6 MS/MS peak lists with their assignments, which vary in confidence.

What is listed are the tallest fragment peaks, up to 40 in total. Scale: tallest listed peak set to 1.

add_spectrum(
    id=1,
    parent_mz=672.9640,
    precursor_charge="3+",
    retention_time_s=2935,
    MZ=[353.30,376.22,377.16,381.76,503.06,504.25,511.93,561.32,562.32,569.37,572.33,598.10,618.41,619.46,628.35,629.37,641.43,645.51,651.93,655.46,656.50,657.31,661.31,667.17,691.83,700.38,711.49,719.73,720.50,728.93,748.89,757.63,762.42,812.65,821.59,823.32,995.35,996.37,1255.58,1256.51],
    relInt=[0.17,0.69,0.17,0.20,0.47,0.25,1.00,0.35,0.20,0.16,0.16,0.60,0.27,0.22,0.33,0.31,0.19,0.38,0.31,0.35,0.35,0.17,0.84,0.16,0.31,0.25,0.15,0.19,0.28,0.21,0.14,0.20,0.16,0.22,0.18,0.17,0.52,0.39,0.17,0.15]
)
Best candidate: MGGGGAM(ox)NMGDPYGSGGQK(tmt)
Assignment confidence: uncertain, 55%
Alternative assignments: M(ox)GGGGAMNMGDPYGSGGQK(tmt) (outside chance, 20%); MGGGGAMNM(ox)GDPYGSGGQK(tmt) (outside chance, 20%)
Protein's organism: Homo sapiens
Ion assignments (first sequence):
m/z 376.22: y1
m/z 504.25: y2
m/z 561.32: y3
m/z 618.41: y4
m/z 353.30: y5++
m/z 762.42: y6
m/z 381.76: y6++
m/z 511.93: y8++
m/z 569.37: y9++
m/z 598.10: y10++
m/z 720.50: y12++
m/z 823.32: b9
m/z 995.35: b11
m/z 628.35: b13++
m/z 656.50: b14++
m/z 700.38: b15++
m/z 728.93: b16++
m/z 757.63: b17++
m/z 821.59: b18++
m/z 711.49: y12-H2O++
m/z 719.73: b16-H2O++
m/z 667.17: precursor-H2O+++
m/z 377.16: y1 isotope
m/z 996.37: b11 isotope

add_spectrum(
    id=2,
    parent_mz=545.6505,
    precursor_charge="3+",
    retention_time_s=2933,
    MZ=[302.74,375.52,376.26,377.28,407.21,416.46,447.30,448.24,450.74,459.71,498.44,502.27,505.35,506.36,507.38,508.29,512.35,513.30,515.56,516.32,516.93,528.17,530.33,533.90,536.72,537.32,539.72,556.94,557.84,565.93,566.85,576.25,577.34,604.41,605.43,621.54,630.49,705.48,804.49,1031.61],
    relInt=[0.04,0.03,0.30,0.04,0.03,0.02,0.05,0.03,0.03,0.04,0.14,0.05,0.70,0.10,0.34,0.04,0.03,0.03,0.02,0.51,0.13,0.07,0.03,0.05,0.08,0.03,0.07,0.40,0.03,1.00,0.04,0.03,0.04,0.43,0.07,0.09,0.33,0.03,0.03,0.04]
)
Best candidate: DK(tmt)QTESLVEK(tmt)
Assignment confidence: probable, 90%
Alternative assignments: (tmt)-M(ox)EEIGILVEK(tmt) (outside chance, 5%)
Formula: C65[13C]8H125N15[15N]2O24
Explained intensity: 80%
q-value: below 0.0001
Protein's organism: Homo sapiens
Ion assignments (first sequence):
m/z 376.26: y1
m/z 505.35: y2
m/z 604.41: y3
m/z 302.74: y3++
m/z 804.49: y5
m/z 416.46: b5++
m/z 459.71: b6++
m/z 1031.61: b7
m/z 516.32: b7++
m/z 565.93: b8++
m/z 630.49: b9++
m/z 556.94: b8-H2O++
m/z 621.54: b9-H2O++
m/z 507.38: y9+++ or b7-H2O++
m/z 377.28: y1 isotope
m/z 506.36: y2 isotope
m/z 605.43: y3 isotope

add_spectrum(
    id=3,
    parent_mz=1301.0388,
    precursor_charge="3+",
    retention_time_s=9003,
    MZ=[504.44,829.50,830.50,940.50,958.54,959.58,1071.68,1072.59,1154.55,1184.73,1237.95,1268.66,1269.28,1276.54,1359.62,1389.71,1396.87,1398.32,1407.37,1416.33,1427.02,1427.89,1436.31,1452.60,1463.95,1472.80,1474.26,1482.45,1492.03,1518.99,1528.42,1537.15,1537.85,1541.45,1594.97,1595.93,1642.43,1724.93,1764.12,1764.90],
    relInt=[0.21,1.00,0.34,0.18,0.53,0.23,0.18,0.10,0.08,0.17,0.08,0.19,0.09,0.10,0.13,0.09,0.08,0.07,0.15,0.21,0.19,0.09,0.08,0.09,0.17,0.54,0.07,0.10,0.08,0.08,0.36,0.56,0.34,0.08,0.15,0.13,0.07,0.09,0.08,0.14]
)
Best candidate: YIAIASTTVETTDPEK(tmt)EVEPALELLEPIDQK(tmt)
Assignment confidence: probable, 90%
Alternative assignments: none found
Formula: C169[13C]8H288N36[15N]2O59
Explained intensity: 58%
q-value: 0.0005
Protein's organism: Homo sapiens
Ion assignments:
m/z 504.44: y2
m/z 829.50: y5
m/z 958.54: y6
m/z 1071.68: y7
m/z 1184.73: y8
m/z 1594.97: y12
m/z 1268.66: y18++
m/z 1237.95: b21++
m/z 1359.62: b23++
m/z 1537.15: b26++
m/z 940.50: y6-H2O
m/z 1482.45: y22-H2O++
m/z 1427.02: y21++ or y10
m/z 830.50: y5 isotope
m/z 959.58: y6 isotope
m/z 1072.59: y7 isotope
m/z 1595.93: y12 isotope

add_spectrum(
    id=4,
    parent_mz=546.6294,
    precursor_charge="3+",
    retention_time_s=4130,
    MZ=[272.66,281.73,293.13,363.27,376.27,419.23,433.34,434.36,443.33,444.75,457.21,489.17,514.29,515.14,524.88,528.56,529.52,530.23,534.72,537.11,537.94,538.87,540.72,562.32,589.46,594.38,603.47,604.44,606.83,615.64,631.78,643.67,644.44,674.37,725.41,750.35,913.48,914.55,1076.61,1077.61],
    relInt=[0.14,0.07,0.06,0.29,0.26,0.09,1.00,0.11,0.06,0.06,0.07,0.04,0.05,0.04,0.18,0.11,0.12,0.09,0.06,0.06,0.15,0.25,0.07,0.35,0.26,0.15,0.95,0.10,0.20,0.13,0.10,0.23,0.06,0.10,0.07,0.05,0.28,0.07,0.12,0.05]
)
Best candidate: LTIHGDLYYEGK(tmt)
Assignment confidence: probable, 90%
Alternative assignments: none found
Formula: C73[13C]4H117N16[15N]O22
Explained intensity: 66%
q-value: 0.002
Protein's organism: Homo sapiens
Ion assignments:
m/z 376.27: y1
m/z 433.34: y2
m/z 562.32: y3
m/z 281.73: y3++
m/z 725.41: y4
m/z 363.27: y4++
m/z 444.75: y5++
m/z 750.35: b7
m/z 913.48: b8
m/z 457.21: b8++
m/z 1076.61: b9
m/z 538.87: b9++
m/z 603.47: b10++
m/z 631.78: b11++
m/z 594.38: b10-H2O++
m/z 530.23: b9-H2O++ or b9-NH3++
m/z 540.72: precursor-H2O+++
m/z 434.36: y2 isotope
m/z 914.55: b8 isotope
m/z 1077.61: b9 isotope

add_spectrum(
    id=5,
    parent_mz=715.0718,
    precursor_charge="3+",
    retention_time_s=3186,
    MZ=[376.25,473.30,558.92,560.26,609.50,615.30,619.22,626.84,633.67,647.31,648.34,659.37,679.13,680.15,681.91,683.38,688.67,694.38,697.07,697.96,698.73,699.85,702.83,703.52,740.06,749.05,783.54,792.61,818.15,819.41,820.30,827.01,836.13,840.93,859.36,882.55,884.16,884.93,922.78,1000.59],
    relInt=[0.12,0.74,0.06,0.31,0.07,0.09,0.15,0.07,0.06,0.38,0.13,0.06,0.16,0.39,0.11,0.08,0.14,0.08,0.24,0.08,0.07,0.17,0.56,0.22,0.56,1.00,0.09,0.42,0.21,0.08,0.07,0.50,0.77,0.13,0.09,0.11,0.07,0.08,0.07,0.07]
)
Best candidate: K(tmt)APAGPSLEETSVSSPK(tmt)
Assignment confidence: probable, 85%
Alternative assignments: none found
Formula: C88[13C]8H161N21[15N]2O31
Explained intensity: 61%
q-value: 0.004
Protein's organism: Homo sapiens
Ion assignments:
m/z 376.25: y1
m/z 473.30: y2
m/z 560.26: y3
m/z 647.31: y4
m/z 697.07: y11++
m/z 699.85: b12++
m/z 749.05: b13++
m/z 792.61: b14++
m/z 836.13: b15++
m/z 740.06: b13-H2O++
m/z 783.54: b14-H2O++
m/z 827.01: b15-H2O++
m/z 648.34: y4 isotope

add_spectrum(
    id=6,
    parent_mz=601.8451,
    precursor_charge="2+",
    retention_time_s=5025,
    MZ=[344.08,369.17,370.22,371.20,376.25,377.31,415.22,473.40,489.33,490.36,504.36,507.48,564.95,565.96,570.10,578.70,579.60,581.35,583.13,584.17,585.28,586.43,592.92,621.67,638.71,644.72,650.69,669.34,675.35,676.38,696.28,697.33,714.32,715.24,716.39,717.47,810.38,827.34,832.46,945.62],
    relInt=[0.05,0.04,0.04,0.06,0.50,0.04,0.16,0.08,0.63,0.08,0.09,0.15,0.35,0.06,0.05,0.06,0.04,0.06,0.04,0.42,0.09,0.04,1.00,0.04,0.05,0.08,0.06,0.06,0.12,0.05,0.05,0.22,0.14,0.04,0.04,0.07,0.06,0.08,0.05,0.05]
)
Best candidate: QELDDILK(tmt)
Assignment confidence: secure, 99%
Alternative assignments: none found
Formula: C50[13C]4H92N11[15N]O18
Explained intensity: 69%
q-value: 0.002
Ion assignments:
m/z 376.25: y1
m/z 489.33: y2
m/z 717.47: y4
m/z 832.46: y5
m/z 945.62: y6
m/z 473.40: y6++
m/z 371.20: b3
m/z 714.32: b6
m/z 827.34: b7
m/z 583.13: b5-H2O
m/z 584.17: b5-NH3
m/z 696.28: b6-H2O
m/z 697.33: b6-NH3
m/z 810.38: b7-NH3
m/z 592.92: precursor-H2O++
m/z 377.31: y1 isotope
m/z 490.36: y2 isotope
m/z 585.28: b5-NH3 isotope
m/z 715.24: b6 isotope

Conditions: This sample is of Homo sapiens origin. Chemoproteomic target identification for a tau-aggregate clearing compound: SH-SY5Y cells were treated with photoaffinity/alkyne probe compounds with or without excess competitor compound, and probe-labelled proteins were enriched and quantified by TMT multiplexing. The study aims to find the protein targets (e.g. ER thioredoxin-domain proteins) that mediate tau aggregate clearance. Proteolytic enzyme: trypsin. Spectra from Orbitrap Fusion Lumos, fragmentation method CID. Expect fragment mass errors of up to 0.5 m/z.